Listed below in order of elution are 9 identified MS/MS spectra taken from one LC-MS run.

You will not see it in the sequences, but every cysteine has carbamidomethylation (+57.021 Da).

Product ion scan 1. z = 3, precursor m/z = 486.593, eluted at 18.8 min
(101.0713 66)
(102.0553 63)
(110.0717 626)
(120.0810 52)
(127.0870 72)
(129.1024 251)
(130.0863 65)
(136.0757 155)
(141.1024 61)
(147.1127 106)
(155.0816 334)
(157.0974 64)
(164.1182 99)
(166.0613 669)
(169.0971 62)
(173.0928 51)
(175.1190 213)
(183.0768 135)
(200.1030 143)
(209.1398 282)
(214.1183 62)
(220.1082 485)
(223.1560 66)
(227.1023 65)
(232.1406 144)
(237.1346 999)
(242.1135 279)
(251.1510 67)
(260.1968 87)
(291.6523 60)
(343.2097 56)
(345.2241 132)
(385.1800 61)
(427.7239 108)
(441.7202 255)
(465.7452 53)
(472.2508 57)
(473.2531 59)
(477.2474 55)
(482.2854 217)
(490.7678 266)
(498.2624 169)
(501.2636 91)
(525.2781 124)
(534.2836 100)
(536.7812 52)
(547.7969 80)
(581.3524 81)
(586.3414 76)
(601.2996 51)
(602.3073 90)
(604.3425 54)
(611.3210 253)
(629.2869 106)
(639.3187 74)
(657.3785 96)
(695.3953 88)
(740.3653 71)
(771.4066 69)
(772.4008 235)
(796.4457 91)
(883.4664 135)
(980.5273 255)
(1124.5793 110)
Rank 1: VHPGSPSTNVHLGR - 99%
Modified residues: none; Calculated monoisotopic mass: 1456.7535 Da
Peaks accounted for:
(101.0713 66) unknown
(102.0553 63) unknown
(110.0717 626) imm H
(120.0810 52) unknown
(127.0870 72) PG-CO internal
(129.1024 251) unknown
(130.0863 65) unknown
(136.0757 155) unknown
(141.1024 61) unknown
(147.1127 106) unknown
(155.0816 334) PG internal
(157.0974 64) unknown
(164.1182 99) unknown
(166.0613 669) unknown
(169.0971 62) unknown
(173.0928 51) unknown
(175.1190 213) y1+
(183.0768 135) unknown
(200.1030 143) unknown
(209.1398 282) a2+
(214.1183 62) NV internal
(220.1082 485) unknown
(223.1560 66) HL-CO internal
(227.1023 65) unknown
(232.1406 144) y2+
(237.1346 999) b2+
(242.1135 279) PGS internal
(251.1510 67) HL internal
(260.1968 87) unknown
(291.6523 60) unknown
(343.2097 56) unknown
(345.2241 132) y3+
(385.1800 61) unknown
(427.7239 108) unknown
(441.7202 255) unknown
(465.7452 53) unknown
(472.2508 57) unknown
(473.2531 59) unknown
(477.2474 55) unknown
(482.2854 217) y4+
(490.7678 266) y9++
(498.2624 169) unknown
(501.2636 91) unknown
(525.2781 124) y10-H2O++
(534.2836 100) y10++
(536.7812 52) unknown
(547.7969 80) unknown
(581.3524 81) y5+
(586.3414 76) unknown
(601.2996 51) unknown
(602.3073 90) unknown
(604.3425 54) unknown
(611.3210 253) y12++
(629.2869 106) unknown
(639.3187 74) unknown
(657.3785 96) unknown
(695.3953 88) y6+
(740.3653 71) unknown
(771.4066 69) unknown
(772.4008 235) unknown
(796.4457 91) y7+
(883.4664 135) unknown
(980.5273 255) y9+
(1124.5793 110) y11+

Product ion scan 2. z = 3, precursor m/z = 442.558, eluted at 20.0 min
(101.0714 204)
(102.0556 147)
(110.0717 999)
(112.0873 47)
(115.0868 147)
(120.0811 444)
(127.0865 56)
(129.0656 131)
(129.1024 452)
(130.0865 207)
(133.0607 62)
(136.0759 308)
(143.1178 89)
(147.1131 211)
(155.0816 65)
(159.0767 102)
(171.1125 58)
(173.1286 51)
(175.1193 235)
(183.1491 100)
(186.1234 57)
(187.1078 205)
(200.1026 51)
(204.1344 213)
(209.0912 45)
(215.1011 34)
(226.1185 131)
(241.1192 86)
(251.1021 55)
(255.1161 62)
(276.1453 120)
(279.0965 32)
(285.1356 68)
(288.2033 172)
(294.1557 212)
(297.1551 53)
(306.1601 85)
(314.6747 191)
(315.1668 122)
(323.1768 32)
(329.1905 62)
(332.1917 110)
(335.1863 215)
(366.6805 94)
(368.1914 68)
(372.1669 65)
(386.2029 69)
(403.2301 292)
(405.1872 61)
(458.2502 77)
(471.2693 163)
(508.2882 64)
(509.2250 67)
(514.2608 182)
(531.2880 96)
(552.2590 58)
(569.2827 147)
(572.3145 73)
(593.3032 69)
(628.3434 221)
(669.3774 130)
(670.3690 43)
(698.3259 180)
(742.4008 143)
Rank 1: GVHFQEPQAQGK - 99%
Modified residues: none; Calculated monoisotopic mass: 1324.6524 Da
Peaks accounted for:
(101.0714 204) imm Q
(102.0556 147) imm E
(110.0717 999) imm H
(112.0873 47) unknown
(115.0868 147) unknown
(120.0811 444) imm F
(127.0865 56) unknown
(129.0656 131) unknown
(129.1024 452) a2+
(130.0865 207) y1-NH3+
(133.0607 62) unknown
(136.0759 308) unknown
(143.1178 89) unknown
(147.1131 211) y1+
(155.0816 65) unknown
(159.0767 102) unknown
(171.1125 58) unknown
(173.1286 51) unknown
(175.1193 235) unknown
(183.1491 100) unknown
(186.1234 57) y2-H2O+
(187.1078 205) y2-NH3+
(200.1026 51) QA internal
(204.1344 213) y2+
(209.0912 45) unknown
(215.1011 34) unknown
(226.1185 131) PQ internal
(241.1192 86) unknown
(251.1021 55) unknown
(255.1161 62) unknown
(276.1453 120) b3-H2O+
(279.0965 32) unknown
(285.1356 68) HF internal
(288.2033 172) unknown
(294.1557 212) b3+
(297.1551 53) PQA internal
(306.1601 85) y6-NH3++
(314.6747 191) y6++
(315.1668 122) y3-NH3+
(323.1768 32) unknown
(329.1905 62) unknown
(332.1917 110) y3+
(335.1863 215) unknown
(366.6805 94) unknown
(368.1914 68) unknown
(372.1669 65) unknown
(386.2029 69) y4-NH3+
(403.2301 292) y4+
(405.1872 61) unknown
(458.2502 77) unknown
(471.2693 163) unknown
(508.2882 64) unknown
(509.2250 67) unknown
(514.2608 182) y5-NH3+
(531.2880 96) y5+
(552.2590 58) b5-NH3+
(569.2827 147) b5+
(572.3145 73) unknown
(593.3032 69) unknown
(628.3434 221) y6+
(669.3774 130) unknown
(670.3690 43) unknown
(698.3259 180) b6+
(742.4008 143) unknown

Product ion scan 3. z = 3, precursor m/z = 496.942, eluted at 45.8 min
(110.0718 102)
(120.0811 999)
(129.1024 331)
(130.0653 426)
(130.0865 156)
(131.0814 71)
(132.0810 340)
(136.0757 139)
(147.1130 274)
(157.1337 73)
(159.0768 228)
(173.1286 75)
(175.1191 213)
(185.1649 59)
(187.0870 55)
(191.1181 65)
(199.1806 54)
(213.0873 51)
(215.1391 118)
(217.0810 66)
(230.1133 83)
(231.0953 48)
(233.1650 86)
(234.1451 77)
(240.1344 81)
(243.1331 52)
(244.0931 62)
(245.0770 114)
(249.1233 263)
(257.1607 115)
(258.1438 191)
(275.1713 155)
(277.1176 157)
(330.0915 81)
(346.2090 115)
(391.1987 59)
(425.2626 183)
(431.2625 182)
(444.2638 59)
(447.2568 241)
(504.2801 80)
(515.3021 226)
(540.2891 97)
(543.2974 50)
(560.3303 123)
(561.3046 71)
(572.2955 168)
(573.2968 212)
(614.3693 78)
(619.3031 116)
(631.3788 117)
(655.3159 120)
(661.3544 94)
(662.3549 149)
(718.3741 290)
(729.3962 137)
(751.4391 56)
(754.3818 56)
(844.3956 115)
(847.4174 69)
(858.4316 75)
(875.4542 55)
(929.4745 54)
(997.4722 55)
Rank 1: KAMLAVDEALTAQK - 99%
Modified residues: none; Calculated monoisotopic mass: 1487.8018 Da
Peaks accounted for:
(110.0718 102) unknown
(120.0811 999) unknown
(129.1024 331) y1-H2O+
(130.0653 426) unknown
(130.0865 156) y1-NH3+
(131.0814 71) unknown
(132.0810 340) unknown
(136.0757 139) unknown
(147.1130 274) y1+
(157.1337 73) unknown
(159.0768 228) unknown
(173.1286 75) unknown
(175.1191 213) unknown
(185.1649 59) unknown
(187.0870 55) unknown
(191.1181 65) unknown
(199.1806 54) unknown
(213.0873 51) unknown
(215.1391 118) unknown
(217.0810 66) unknown
(230.1133 83) unknown
(231.0953 48) unknown
(233.1650 86) unknown
(234.1451 77) unknown
(240.1344 81) unknown
(243.1331 52) unknown
(244.0931 62) unknown
(245.0770 114) unknown
(249.1233 263) unknown
(257.1607 115) y2-H2O+
(258.1438 191) y2-NH3+
(275.1713 155) y2+
(277.1176 157) unknown
(330.0915 81) unknown
(346.2090 115) y3+
(391.1987 59) unknown
(425.2626 183) unknown
(431.2625 182) unknown
(444.2638 59) b4+
(447.2568 241) y4+
(504.2801 80) unknown
(515.3021 226) b5+
(540.2891 97) unknown
(543.2974 50) unknown
(560.3303 123) unknown
(561.3046 71) unknown
(572.2955 168) unknown
(573.2968 212) unknown
(614.3693 78) b6+
(619.3031 116) unknown
(631.3788 117) y6+
(655.3159 120) unknown
(661.3544 94) unknown
(662.3549 149) unknown
(718.3741 290) unknown
(729.3962 137) b7+
(751.4391 56) unknown
(754.3818 56) unknown
(844.3956 115) unknown
(847.4174 69) unknown
(858.4316 75) b8+
(875.4542 55) y8+
(929.4745 54) b9+
(997.4722 55) unknown
Further peaks fit a co-eluting peptide: FEVDDLTR/2 at m/z 497.75, with y1+ 175.12, b2+ 277.12, y4+ 504.28, y5+ 619.30, y6+ 718.37, y7+ 847.42

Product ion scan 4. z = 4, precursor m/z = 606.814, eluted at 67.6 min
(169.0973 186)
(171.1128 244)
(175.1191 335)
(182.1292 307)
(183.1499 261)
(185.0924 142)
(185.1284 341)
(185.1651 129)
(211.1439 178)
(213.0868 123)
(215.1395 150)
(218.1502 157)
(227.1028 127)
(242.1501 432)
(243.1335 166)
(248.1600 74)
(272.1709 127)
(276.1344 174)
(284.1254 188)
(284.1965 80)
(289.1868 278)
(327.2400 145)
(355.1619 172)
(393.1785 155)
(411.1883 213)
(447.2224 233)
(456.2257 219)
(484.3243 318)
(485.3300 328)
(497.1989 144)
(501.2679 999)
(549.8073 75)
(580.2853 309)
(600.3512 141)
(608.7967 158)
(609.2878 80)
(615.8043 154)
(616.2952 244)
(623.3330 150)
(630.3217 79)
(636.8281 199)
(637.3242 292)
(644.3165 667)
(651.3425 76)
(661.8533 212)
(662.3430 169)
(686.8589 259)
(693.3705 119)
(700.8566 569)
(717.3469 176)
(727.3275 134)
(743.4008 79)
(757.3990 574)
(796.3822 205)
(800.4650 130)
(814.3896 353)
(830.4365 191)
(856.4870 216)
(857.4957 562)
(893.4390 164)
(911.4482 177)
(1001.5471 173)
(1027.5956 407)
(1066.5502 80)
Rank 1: AGPEGHIFNLGHGILPPTDPDAAK - 90%
Modified residues: none; Calculated monoisotopic mass: 2423.2234 Da
Peaks accounted for:
(169.0973 186) unknown
(171.1128 244) unknown
(175.1191 335) unknown
(182.1292 307) unknown
(183.1499 261) unknown
(185.0924 142) unknown
(185.1284 341) unknown
(185.1651 129) unknown
(211.1439 178) unknown
(213.0868 123) unknown
(215.1395 150) unknown
(218.1502 157) y2+
(227.1028 127) unknown
(242.1501 432) unknown
(243.1335 166) unknown
(248.1600 74) unknown
(272.1709 127) unknown
(276.1344 174) unknown
(284.1254 188) GPE internal
(284.1965 80) GIL internal
(289.1868 278) y3+
(327.2400 145) unknown
(355.1619 172) b4+
(393.1785 155) unknown
(411.1883 213) PPTD internal
(447.2224 233) y9-H2O++
(456.2257 219) y9++
(484.3243 318) unknown
(485.3300 328) unknown
(497.1989 144) unknown
(501.2679 999) y5+
(549.8073 75) unknown
(580.2853 309) unknown
(600.3512 141) unknown
(608.7967 158) unknown
(609.2878 80) unknown
(615.8043 154) b12++
(616.2952 244) y6+
(623.3330 150) unknown
(630.3217 79) unknown
(636.8281 199) unknown
(637.3242 292) unknown
(644.3165 667) b13++
(651.3425 76) unknown
(661.8533 212) unknown
(662.3430 169) unknown
(686.8589 259) unknown
(693.3705 119) unknown
(700.8566 569) b14++
(717.3469 176) y7+
(727.3275 134) unknown
(743.4008 79) unknown
(757.3990 574) b15++
(796.3822 205) y8-H2O+
(800.4650 130) unknown
(814.3896 353) y8+
(830.4365 191) unknown
(856.4870 216) unknown
(857.4957 562) unknown
(893.4390 164) y9-H2O+
(911.4482 177) y9+
(1001.5471 173) unknown
(1027.5956 407) unknown
(1066.5502 80) unknown

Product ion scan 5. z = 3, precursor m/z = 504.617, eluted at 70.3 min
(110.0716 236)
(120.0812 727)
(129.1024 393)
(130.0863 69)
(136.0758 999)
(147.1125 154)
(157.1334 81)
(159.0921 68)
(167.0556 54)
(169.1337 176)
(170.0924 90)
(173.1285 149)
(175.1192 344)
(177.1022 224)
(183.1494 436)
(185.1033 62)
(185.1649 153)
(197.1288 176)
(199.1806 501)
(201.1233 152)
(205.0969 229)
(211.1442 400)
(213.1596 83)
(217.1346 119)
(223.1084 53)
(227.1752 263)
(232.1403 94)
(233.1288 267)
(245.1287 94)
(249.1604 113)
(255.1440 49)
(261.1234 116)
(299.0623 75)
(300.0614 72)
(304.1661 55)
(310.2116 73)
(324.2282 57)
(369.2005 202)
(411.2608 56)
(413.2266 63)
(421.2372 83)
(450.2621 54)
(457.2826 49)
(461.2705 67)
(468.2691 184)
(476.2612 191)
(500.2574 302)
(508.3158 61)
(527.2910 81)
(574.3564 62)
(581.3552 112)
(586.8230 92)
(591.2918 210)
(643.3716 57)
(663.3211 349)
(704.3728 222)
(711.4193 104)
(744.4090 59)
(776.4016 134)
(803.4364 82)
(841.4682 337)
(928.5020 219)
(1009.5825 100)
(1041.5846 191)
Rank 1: YPPLLSPYLVHGR - 99%
Modified residues: none; Calculated monoisotopic mass: 1510.8296 Da
Peaks accounted for:
(110.0716 236) imm H
(120.0812 727) unknown
(129.1024 393) unknown
(130.0863 69) unknown
(136.0758 999) imm Y
(147.1125 154) unknown
(157.1334 81) unknown
(159.0921 68) unknown
(167.0556 54) unknown
(169.1337 176) unknown
(170.0924 90) unknown
(173.1285 149) unknown
(175.1192 344) y1+
(177.1022 224) unknown
(183.1494 436) unknown
(185.1033 62) y3++
(185.1649 153) unknown
(197.1288 176) unknown
(199.1806 501) unknown
(201.1233 152) unknown
(205.0969 229) unknown
(211.1442 400) unknown
(213.1596 83) unknown
(217.1346 119) unknown
(223.1084 53) unknown
(227.1752 263) unknown
(232.1403 94) y2+
(233.1288 267) a2+
(245.1287 94) unknown
(249.1604 113) unknown
(255.1440 49) unknown
(261.1234 116) b2+
(299.0623 75) unknown
(300.0614 72) unknown
(304.1661 55) unknown
(310.2116 73) unknown
(324.2282 57) PLL internal
(369.2005 202) y3+
(411.2608 56) PLLS internal
(413.2266 63) unknown
(421.2372 83) y7++
(450.2621 54) y12+++
(457.2826 49) unknown
(461.2705 67) unknown
(468.2691 184) y4+
(476.2612 191) unknown
(500.2574 302) unknown
(508.3158 61) PPLLS internal
(527.2910 81) unknown
(574.3564 62) unknown
(581.3552 112) y5+
(586.8230 92) unknown
(591.2918 210) unknown
(643.3716 57) unknown
(663.3211 349) unknown
(704.3728 222) unknown
(711.4193 104) unknown
(744.4090 59) y6+
(776.4016 134) unknown
(803.4364 82) unknown
(841.4682 337) y7+
(928.5020 219) y8+
(1009.5825 100) unknown
(1041.5846 191) y9+
Further peaks fit a co-eluting peptide: FPVLIKPTTQILYSTHR/4 at m/z 504.29, with b2+ 245.13, y3+ 413.23, b4+ 457.28, y4+ 500.26, y5+ 663.32, y6+ 776.40

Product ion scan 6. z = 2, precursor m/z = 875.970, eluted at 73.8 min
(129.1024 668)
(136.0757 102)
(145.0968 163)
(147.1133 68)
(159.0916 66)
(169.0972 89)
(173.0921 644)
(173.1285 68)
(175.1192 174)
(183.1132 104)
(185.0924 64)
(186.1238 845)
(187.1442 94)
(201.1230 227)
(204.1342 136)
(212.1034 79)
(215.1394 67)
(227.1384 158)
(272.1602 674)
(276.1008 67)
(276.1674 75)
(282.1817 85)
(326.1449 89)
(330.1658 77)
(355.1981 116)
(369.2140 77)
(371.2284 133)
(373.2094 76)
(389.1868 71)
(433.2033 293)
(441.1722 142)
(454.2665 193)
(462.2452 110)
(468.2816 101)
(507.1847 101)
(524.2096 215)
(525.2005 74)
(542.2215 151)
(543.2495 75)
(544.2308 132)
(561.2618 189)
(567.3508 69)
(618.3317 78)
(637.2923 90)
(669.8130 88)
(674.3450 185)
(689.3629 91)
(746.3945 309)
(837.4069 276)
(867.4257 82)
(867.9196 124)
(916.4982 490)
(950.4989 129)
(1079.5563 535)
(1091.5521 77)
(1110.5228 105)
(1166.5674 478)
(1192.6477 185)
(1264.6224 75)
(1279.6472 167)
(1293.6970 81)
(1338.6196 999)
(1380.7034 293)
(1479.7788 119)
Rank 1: TAVVTISEIYLQGGDGK - 90%
Modified residues: none; Calculated monoisotopic mass: 1749.9149 Da
Peaks accounted for:
(129.1024 668) y1-H2O+
(136.0757 102) imm Y
(145.0968 163) a2+
(147.1133 68) y1+
(159.0916 66) unknown
(169.0972 89) unknown
(173.0921 644) b2+
(173.1285 68) VT-CO internal
(175.1192 174) unknown
(183.1132 104) VT-H2O internal
(185.0924 64) unknown
(186.1238 845) y2-H2O+
(187.1442 94) TI-CO internal
(201.1230 227) VT internal
(204.1342 136) y2+
(212.1034 79) unknown
(215.1394 67) TI internal
(227.1384 158) unknown
(272.1602 674) b3+
(276.1008 67) unknown
(276.1674 75) unknown
(282.1817 85) unknown
(326.1449 89) unknown
(330.1658 77) ISE internal
(355.1981 116) unknown
(369.2140 77) unknown
(371.2284 133) b4+
(373.2094 76) unknown
(389.1868 71) unknown
(433.2033 293) y5+
(441.1722 142) unknown
(454.2665 193) b5-H2O+
(462.2452 110) unknown
(468.2816 101) unknown
(507.1847 101) unknown
(524.2096 215) unknown
(525.2005 74) unknown
(542.2215 151) unknown
(543.2495 75) y6-H2O+
(544.2308 132) y6-NH3+
(561.2618 189) y6+
(567.3508 69) b6-H2O+
(618.3317 78) unknown
(637.2923 90) unknown
(669.8130 88) unknown
(674.3450 185) y7+
(689.3629 91) unknown
(746.3945 309) unknown
(837.4069 276) y8+
(867.4257 82) unknown
(867.9196 124) unknown
(916.4982 490) unknown
(950.4989 129) y9+
(1079.5563 535) unknown
(1091.5521 77) unknown
(1110.5228 105) unknown
(1166.5674 478) y11+
(1192.6477 185) unknown
(1264.6224 75) unknown
(1279.6472 167) y12+
(1293.6970 81) unknown
(1338.6196 999) unknown
(1380.7034 293) y13+
(1479.7788 119) y14+

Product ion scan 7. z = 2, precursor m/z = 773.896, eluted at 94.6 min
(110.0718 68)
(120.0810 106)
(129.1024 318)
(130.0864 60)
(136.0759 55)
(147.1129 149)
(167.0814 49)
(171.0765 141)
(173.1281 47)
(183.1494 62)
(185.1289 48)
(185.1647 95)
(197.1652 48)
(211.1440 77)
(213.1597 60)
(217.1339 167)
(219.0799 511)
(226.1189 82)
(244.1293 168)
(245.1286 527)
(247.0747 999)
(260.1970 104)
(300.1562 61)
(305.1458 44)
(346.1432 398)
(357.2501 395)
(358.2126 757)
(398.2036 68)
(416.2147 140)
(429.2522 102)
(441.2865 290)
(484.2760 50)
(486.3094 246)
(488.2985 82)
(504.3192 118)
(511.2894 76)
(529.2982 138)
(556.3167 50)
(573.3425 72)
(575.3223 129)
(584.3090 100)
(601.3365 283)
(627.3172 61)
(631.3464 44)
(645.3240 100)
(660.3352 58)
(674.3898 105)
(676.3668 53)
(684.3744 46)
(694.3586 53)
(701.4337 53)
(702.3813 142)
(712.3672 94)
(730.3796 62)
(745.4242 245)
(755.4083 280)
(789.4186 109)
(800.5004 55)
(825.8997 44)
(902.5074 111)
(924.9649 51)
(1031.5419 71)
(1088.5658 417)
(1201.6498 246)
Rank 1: DMVLGELDVSMPLK - 99%
Modified residues: none; Calculated monoisotopic mass: 1545.7783 Da
Peaks accounted for:
(110.0718 68) unknown
(120.0810 106) unknown
(129.1024 318) y1-H2O+
(130.0864 60) y1-NH3+
(136.0759 55) unknown
(147.1129 149) y1+
(167.0814 49) unknown
(171.0765 141) unknown
(173.1281 47) unknown
(183.1494 62) PL-CO internal
(185.1289 48) unknown
(185.1647 95) VL-CO internal
(197.1652 48) unknown
(211.1440 77) PL internal
(213.1597 60) VL internal
(217.1339 167) unknown
(219.0799 511) a2+
(226.1189 82) unknown
(244.1293 168) unknown
(245.1286 527) unknown
(247.0747 999) b2+
(260.1970 104) y2+
(300.1562 61) LGE internal
(305.1458 44) unknown
(346.1432 398) b3+
(357.2501 395) y3+
(358.2126 757) unknown
(398.2036 68) unknown
(416.2147 140) unknown
(429.2522 102) unknown
(441.2865 290) unknown
(484.2760 50) unknown
(486.3094 246) unknown
(488.2985 82) unknown
(504.3192 118) unknown
(511.2894 76) unknown
(529.2982 138) unknown
(556.3167 50) unknown
(573.3425 72) unknown
(575.3223 129) y5+
(584.3090 100) unknown
(601.3365 283) unknown
(627.3172 61) unknown
(631.3464 44) unknown
(645.3240 100) unknown
(660.3352 58) unknown
(674.3898 105) y6+
(676.3668 53) unknown
(684.3744 46) unknown
(694.3586 53) unknown
(701.4337 53) unknown
(702.3813 142) unknown
(712.3672 94) unknown
(730.3796 62) unknown
(745.4242 245) unknown
(755.4083 280) unknown
(789.4186 109) y7+
(800.5004 55) unknown
(825.8997 44) unknown
(902.5074 111) y8+
(924.9649 51) unknown
(1031.5419 71) y9+
(1088.5658 417) y10+
(1201.6498 246) y11+

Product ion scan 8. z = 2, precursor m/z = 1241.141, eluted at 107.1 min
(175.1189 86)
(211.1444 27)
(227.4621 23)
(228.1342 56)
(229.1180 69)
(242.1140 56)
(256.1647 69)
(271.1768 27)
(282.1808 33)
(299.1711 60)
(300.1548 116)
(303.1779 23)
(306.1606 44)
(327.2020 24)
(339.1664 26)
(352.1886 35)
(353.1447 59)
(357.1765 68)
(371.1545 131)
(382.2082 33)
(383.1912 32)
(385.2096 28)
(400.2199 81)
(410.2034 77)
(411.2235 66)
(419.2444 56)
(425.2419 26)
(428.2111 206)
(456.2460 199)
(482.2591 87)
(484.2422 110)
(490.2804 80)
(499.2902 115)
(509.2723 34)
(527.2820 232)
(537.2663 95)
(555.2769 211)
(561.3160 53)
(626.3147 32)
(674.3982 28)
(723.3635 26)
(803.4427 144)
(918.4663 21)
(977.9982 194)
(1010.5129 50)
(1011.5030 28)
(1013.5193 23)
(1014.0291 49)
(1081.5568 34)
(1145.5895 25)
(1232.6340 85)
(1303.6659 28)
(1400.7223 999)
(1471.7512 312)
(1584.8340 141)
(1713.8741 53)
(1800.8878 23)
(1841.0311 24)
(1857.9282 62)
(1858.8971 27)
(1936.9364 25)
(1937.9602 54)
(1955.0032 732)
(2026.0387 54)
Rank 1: GVVEAAPGSELAPASNLDELAALMR - 99%
Modified residues: none; Calculated monoisotopic mass: 2480.2581 Da
Peaks accounted for:
(175.1189 86) y1+
(211.1444 27) unknown
(227.4621 23) unknown
(228.1342 56) NL internal
(229.1180 69) VE internal
(242.1140 56) PGS internal
(256.1647 69) b3+
(271.1768 27) unknown
(282.1808 33) LAP internal
(299.1711 60) unknown
(300.1548 116) VEA internal
(303.1779 23) unknown
(306.1606 44) y2+
(327.2020 24) unknown
(339.1664 26) unknown
(352.1886 35) unknown
(353.1447 59) unknown
(357.1765 68) unknown
(371.1545 131) PGSE internal
(382.2082 33) unknown
(383.1912 32) unknown
(385.2096 28) b4+
(400.2199 81) unknown
(410.2034 77) unknown
(411.2235 66) ELAP internal
(419.2444 56) y3+
(425.2419 26) unknown
(428.2111 206) unknown
(456.2460 199) b5+
(482.2591 87) unknown
(484.2422 110) PGSEL internal
(490.2804 80) y4+
(499.2902 115) a6+
(509.2723 34) b6-H2O+
(527.2820 232) b6+
(537.2663 95) unknown
(555.2769 211) PGSELA internal
(561.3160 53) y5+
(626.3147 32) unknown
(674.3982 28) y6+
(723.3635 26) unknown
(803.4427 144) y7+
(918.4663 21) y8+
(977.9982 194) y19++
(1010.5129 50) b11+
(1011.5030 28) unknown
(1013.5193 23) y20++
(1014.0291 49) y20++ 13C
(1081.5568 34) b12+
(1145.5895 25) y10+
(1232.6340 85) y11+
(1303.6659 28) y12+
(1400.7223 999) y13+
(1471.7512 312) y14+
(1584.8340 141) y15+
(1713.8741 53) y16+
(1800.8878 23) y17+
(1841.0311 24) unknown
(1857.9282 62) y18+
(1858.8971 27) unknown
(1936.9364 25) unknown
(1937.9602 54) y19-NH3+
(1955.0032 732) y19+
(2026.0387 54) y20+

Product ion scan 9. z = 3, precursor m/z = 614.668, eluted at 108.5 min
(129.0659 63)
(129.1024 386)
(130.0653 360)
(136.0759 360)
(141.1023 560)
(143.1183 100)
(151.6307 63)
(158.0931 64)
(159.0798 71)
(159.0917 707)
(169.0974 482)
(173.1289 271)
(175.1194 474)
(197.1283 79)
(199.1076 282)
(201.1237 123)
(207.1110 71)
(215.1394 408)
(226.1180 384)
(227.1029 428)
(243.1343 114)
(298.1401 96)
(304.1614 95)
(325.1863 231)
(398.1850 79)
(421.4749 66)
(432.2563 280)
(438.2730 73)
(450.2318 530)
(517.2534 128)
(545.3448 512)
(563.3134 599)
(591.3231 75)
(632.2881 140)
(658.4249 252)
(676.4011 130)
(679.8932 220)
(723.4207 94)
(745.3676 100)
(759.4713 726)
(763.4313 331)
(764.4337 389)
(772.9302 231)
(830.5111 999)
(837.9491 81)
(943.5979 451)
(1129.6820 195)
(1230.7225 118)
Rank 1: APEWGATWLATLLKER - 99%
Modified residues: none; Calculated monoisotopic mass: 1840.9836 Da
Peaks accounted for:
(129.0659 63) GA internal
(129.1024 386) unknown
(130.0653 360) unknown
(136.0759 360) unknown
(141.1023 560) a2+
(143.1183 100) unknown
(151.6307 63) unknown
(158.0931 64) y1-NH3+
(159.0798 71) unknown
(159.0917 707) imm W
(169.0974 482) b2+
(173.1289 271) unknown
(175.1194 474) y1+
(197.1283 79) TL-H2O internal
(199.1076 282) PE-CO internal
(201.1237 123) unknown
(207.1110 71) unknown
(215.1394 408) TL internal
(226.1180 384) unknown
(227.1029 428) PE internal
(243.1343 114) unknown
(298.1401 96) b3+
(304.1614 95) y2+
(325.1863 231) unknown
(398.1850 79) unknown
(421.4749 66) unknown
(432.2563 280) y3+
(438.2730 73) unknown
(450.2318 530) unknown
(517.2534 128) unknown
(545.3448 512) y4+
(563.3134 599) unknown
(591.3231 75) unknown
(632.2881 140) unknown
(658.4249 252) y5+
(676.4011 130) unknown
(679.8932 220) y12++
(723.4207 94) unknown
(745.3676 100) unknown
(759.4713 726) y6+
(763.4313 331) unknown
(764.4337 389) unknown
(772.9302 231) y13++
(830.5111 999) y7+
(837.9491 81) unknown
(943.5979 451) y8+
(1129.6820 195) y9+
(1230.7225 118) y10+
Further peaks fit a co-eluting peptide: EIPQVLGGLGISILSTSR/3 at m/z 614.02, with b2+ 243.13, y4+ 450.23, y5+ 563.31, y6+ 676.40, y7+ 763.43

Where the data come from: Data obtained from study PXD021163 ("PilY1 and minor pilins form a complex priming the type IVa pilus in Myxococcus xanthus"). The sample was sourced from Myxococcus xanthus DK 1622. Experimental condition: strain: DK1622 derivative. Proteolysis was carried out with trypsin. Mass spectrometer used: Q Exactive.